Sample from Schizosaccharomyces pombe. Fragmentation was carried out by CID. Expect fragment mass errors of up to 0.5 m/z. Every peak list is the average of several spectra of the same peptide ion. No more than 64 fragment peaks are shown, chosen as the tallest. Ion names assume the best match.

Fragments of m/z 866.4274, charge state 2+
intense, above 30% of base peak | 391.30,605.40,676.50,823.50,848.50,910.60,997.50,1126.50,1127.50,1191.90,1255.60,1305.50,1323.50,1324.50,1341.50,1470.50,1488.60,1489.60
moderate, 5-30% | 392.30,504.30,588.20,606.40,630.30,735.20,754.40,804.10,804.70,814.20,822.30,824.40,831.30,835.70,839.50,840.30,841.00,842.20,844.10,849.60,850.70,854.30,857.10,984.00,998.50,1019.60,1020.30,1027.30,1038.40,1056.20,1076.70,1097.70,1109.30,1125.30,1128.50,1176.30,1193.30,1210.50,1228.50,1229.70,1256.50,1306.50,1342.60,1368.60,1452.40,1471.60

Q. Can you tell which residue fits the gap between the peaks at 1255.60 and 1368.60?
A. Observed 113.00, residue mass 113.08, matched to leucine or isoleucine (L/I).

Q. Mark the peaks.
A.
- y3+ +FPK, 391.30
- y4+ +L, 504.30
- y5+ +T, 605.40
- y6+ +A, 676.50
- y7+ +F, 823.50
- y8+ +S, 910.60
- y9+ +S, 997.50
- y10+ +E, 1126.50
- y11+ +E, 1255.60
- y12+ +L, 1368.60
- b6+, 735.20
- b7+ +S, 822.30
- b11+, 1228.50
- b12+ +L, 1341.50
- b13+ +F, 1488.60
- b5-H2O+, 588.20
- b9-H2O+, 1038.40
- b11-H2O+, 1210.50
- y3+ iso1, 392.30
- y7+ iso1, 824.40
- y9+ iso1, 998.50
- y11+ iso1, 1256.50
- b12+ iso1, 1342.60
- b13+ iso1, 1489.60

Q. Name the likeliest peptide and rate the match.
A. ESFLEESSFATLFPK 99%

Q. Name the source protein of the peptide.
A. KRR1 small subunit processome component homolog (mis3, O74777), residues 46 to 60.